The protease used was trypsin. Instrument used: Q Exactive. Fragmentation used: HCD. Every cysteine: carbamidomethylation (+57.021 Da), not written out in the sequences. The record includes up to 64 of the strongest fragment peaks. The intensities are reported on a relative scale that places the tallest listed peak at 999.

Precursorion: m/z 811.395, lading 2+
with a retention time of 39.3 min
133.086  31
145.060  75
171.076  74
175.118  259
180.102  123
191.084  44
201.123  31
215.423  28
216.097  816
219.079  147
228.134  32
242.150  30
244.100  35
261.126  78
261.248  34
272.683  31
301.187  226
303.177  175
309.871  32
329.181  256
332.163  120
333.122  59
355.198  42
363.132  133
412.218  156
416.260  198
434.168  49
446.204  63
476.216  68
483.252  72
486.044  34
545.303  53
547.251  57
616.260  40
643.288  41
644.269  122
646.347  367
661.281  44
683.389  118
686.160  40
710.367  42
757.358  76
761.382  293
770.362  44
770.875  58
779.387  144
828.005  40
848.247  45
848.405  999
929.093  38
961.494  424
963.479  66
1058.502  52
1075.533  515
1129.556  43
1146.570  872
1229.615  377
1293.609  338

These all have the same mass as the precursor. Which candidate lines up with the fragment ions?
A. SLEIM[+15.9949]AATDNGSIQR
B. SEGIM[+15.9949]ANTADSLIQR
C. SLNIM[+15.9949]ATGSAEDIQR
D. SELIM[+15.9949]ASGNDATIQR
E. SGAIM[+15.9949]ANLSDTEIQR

Option E: SGAIM[+15.9949]ANLSDTEIQR. Matched fragment ions of the b and y series: 4 for A, 3 for B, 4 for C, 3 for D and 16 for E.

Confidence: almost certain, 99%
Peaks accounted for: {"b2": 145.06, "y1": 175.12, "int. M[+15.9949]A-28": 191.08, "int. LS": 201.12, "b3": 216.10, "int. M[+15.9949]A": 219.08, "int. NL": 228.13, "int. IQ": 242.15, "int. IM[+15.9949]": 261.13, "a4": 301.19, "y2": 303.18, "b4": 329.18, "int. AIM[+15.9949]": 332.16, "int. M[+15.9949]AN": 333.12, "b5-64": 412.22, "y3": 416.26, "int. IM[+15.9949]AN": 446.20, "b5": 476.22, "b6-64": 483.25, "y4": 545.30, "b6": 547.25, "b7-18": 643.29, "b7-17": 644.27, "y5": 646.35, "b8-17": 757.36, "y6": 761.38, "y7": 848.41, "y8": 961.49, "y9-17": 1058.50, "y9": 1075.53, "y10": 1146.57, "y11-64": 1229.62, "y11": 1293.61}